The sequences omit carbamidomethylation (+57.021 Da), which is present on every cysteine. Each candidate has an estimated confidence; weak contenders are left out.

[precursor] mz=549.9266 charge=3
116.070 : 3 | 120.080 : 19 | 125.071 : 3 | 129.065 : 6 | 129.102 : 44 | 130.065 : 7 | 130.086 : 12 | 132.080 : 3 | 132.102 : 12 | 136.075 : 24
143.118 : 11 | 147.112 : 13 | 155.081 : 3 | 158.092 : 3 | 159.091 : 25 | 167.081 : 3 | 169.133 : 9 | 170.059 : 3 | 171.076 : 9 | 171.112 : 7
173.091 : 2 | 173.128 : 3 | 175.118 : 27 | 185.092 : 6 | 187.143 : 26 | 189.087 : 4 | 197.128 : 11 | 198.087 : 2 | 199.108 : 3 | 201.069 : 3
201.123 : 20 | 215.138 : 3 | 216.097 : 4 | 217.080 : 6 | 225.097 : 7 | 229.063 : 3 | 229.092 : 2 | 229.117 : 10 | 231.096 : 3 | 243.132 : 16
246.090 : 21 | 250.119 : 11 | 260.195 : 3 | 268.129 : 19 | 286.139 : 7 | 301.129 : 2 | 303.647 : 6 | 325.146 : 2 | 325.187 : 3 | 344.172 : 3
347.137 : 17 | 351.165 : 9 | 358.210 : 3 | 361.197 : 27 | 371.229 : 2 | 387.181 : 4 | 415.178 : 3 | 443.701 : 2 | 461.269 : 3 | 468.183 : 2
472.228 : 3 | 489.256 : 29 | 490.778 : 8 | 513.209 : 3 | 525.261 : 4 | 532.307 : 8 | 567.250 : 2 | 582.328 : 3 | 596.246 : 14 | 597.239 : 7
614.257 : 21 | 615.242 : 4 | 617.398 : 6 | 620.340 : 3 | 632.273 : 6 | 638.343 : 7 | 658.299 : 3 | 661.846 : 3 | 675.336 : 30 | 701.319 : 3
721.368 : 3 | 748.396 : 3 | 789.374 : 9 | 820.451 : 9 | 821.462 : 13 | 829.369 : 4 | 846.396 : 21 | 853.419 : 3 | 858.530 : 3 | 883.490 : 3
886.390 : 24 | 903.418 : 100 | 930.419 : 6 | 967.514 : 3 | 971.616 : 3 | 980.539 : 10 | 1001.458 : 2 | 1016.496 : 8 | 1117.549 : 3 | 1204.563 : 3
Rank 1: MNTPSTIGGNWQWR
Conf.: secure, 99%
Alternatives: none found
PTMs: none
Chemical formula: C72H106N22O21S
Intensity explained: 56%
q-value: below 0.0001
Protein: 4-alpha-glucanotransferase (malQ, A0AAX1K2T7)
Protein's organism: Streptococcus mutans
Neutral mass: 1646.758 Da
Peaks accounted for: y1 at 175.118; y2 at 361.197; y3 at 489.256; y4 at 675.336; y5 at 789.374; y6 at 846.396; y7 at 903.418; y8 at 1016.496; y9 at 1117.549; y10 at 1204.563; b2 at 246.090; b3 at 347.137; b6 at 632.273; y1-17 at 158.092; y2-17 at 344.172; y3-17 at 472.228; y4-17 at 658.299; y6-17 at 829.369; y7-17 at 886.390; y7-17^2 at 443.701; b2-17 at 229.063; b5-18 at 513.209; b6-18 at 614.257; b6-17 at 615.242; int IG-28 at 143.118; int PS-18 at 167.081; int ST-18 at 171.076; int IG at 171.112; int PS at 185.092; int TI-28 at 187.143; int ST at 189.087; int TI-18 at 197.128; int NT-18 at 198.087; int TP at 199.108; int TI at 215.138; int NT at 216.097; int GGN at 229.092; int TPS-18 at 268.129; int TPS at 286.139; int NW at 301.129; imm. W at 159.091

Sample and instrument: This sample is of Streptococcus mutans serotype C origin. For digestion, trypsin was used. MS/MS acquired on Q Exactive HF.